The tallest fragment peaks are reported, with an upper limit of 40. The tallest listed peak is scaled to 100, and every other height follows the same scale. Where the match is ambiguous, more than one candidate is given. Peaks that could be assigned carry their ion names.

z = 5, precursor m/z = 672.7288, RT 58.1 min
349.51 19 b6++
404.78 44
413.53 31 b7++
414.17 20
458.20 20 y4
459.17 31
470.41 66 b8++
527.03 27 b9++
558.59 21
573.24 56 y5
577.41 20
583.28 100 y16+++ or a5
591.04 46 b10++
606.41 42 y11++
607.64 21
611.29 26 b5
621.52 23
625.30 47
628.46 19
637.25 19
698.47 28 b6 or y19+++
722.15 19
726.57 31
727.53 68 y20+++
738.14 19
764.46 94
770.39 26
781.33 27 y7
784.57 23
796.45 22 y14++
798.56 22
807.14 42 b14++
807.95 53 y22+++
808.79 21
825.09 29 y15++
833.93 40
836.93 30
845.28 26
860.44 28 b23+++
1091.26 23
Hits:
1. RLFGHSQLLQSDDDVGDHQPFAN(+0.98)AHDVLAR: 0.70
2. RLFGHSQLLQSDDDVGDHQPFANAHDVLAR isolated at M+1: 0.15
3. RLFGHSQLLQSDDDVGDHQ(+0.98)PFANAHDVLAR: 0.05
Source protein: Transmembrane protein 9B (Tmem9b, Q9JJR8)

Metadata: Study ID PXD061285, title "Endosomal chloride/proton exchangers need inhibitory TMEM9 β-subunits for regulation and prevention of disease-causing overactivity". Source organism: Mus musculus. The sample was digested using trypsin. Fragmentation was carried out by CID, with LTQ Orbitrap Elite as the instrument. Fragments were measured at unit resolution, so match them within 0.5 m/z.